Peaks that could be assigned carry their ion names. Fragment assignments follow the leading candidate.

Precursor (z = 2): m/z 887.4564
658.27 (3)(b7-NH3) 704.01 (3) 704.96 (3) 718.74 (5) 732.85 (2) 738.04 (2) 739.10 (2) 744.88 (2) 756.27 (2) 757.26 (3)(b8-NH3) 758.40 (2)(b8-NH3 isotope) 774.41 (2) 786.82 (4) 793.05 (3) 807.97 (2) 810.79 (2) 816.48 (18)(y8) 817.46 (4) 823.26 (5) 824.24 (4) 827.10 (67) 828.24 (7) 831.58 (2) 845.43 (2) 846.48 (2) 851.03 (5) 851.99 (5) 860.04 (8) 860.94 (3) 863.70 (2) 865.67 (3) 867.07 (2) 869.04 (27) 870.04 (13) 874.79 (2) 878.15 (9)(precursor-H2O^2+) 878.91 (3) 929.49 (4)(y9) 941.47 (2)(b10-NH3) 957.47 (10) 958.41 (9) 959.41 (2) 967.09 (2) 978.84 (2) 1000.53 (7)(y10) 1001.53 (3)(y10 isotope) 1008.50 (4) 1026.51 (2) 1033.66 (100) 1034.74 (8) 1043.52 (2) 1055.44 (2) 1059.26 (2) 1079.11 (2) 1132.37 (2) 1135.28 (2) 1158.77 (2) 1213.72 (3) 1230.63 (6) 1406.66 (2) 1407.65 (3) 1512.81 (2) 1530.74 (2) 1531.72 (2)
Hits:
1) QLGFDGGVALPSATTDPK: 90%
Error: +2.1 ppm | From protein: SRCR domain-containing protein (CHLRE_01g042300v5, A0A2K3E7I0) | Taxon: Chlamydomonas reinhardtii | Precursor neutral mass: 1772.898 Da

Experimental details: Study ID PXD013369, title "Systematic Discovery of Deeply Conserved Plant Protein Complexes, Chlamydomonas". The sample comes from Chlamydomonas reinhardtii. Sample conditions: run type: fraction series; strain: UTEX 2337 (cell wall-less); material: whole cells; extract: nuclear extract (CelLytic PN kit); method: size exclusion fractionation (BioSep-SEC-s4000), Orbitrap Fusion; fraction: 14. Digestion enzyme: trypsin. The fragment scans are low resolution (about ±0.5 m/z).